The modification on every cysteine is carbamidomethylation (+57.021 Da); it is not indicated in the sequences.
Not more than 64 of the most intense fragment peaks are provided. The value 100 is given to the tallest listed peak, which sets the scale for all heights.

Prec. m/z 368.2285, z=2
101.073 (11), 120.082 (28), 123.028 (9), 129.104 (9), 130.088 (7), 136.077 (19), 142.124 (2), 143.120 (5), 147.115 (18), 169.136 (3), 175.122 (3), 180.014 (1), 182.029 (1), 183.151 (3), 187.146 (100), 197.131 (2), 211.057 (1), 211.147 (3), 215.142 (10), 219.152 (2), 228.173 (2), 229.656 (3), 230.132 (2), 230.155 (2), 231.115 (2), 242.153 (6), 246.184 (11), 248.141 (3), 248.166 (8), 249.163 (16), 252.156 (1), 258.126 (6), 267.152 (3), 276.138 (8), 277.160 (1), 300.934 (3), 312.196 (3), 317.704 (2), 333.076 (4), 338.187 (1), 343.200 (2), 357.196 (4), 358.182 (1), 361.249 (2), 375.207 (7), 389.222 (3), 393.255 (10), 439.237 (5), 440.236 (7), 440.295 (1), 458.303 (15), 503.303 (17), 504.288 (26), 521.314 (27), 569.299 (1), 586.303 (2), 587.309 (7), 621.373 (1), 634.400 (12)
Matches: {"AIASFVK": "55%", "VVSGFVK": "30%"}
More than one peptide fits the precursor and some of the fragments.
Marked peaks, taking the likeliest candidate:
101.073 11 ?
120.082 28 imm. F
123.028 9 ?
129.104 9 ?
130.088 7 y1-NH3
136.077 19 ?
142.124 2 ?
143.120 5 ?
147.115 18 y1
169.136 3 ?
175.122 3 ?
180.014 1 ?
182.029 1 ?
183.151 3 ?
187.146 100 ?
197.131 2 ?
211.057 1 ?
211.147 3 ?
215.142 10 ?
219.152 2 ?
228.173 2 a3
229.656 3 ?
230.132 2 ?
230.155 2 ?
231.115 2 ?
242.153 6 ?
246.184 11 y2
248.141 3 ?
248.166 8 ?
249.163 16 ?
252.156 1 ?
258.126 6 ?
267.152 3 ?
276.138 8 ?
277.160 1 ?
300.934 3 ?
312.196 3 ?
317.704 2 ?
333.076 4 ?
338.187 1 ?
343.200 2 b4
357.196 4 ?
358.182 1 ?
361.249 2 ?
375.207 7 ?
389.222 3 ?
393.255 10 y3
439.237 5 ?
440.236 7 ?
440.295 1 ?
458.303 15 ?
503.303 17 ?
504.288 26 ?
521.314 27 ?
569.299 1 ?
586.303 2 ?
587.309 7 ?
621.373 1 ?
634.400 12 ?

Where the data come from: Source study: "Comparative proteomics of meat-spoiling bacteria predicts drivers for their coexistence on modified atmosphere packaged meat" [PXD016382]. Conditions of this sample: material: bacterial cells; medium: meat simulation medium; time: exponential growth phase. Protein digestion was performed with trypsin. MS2 spectra: HCD, acquired on Q Exactive HF-X.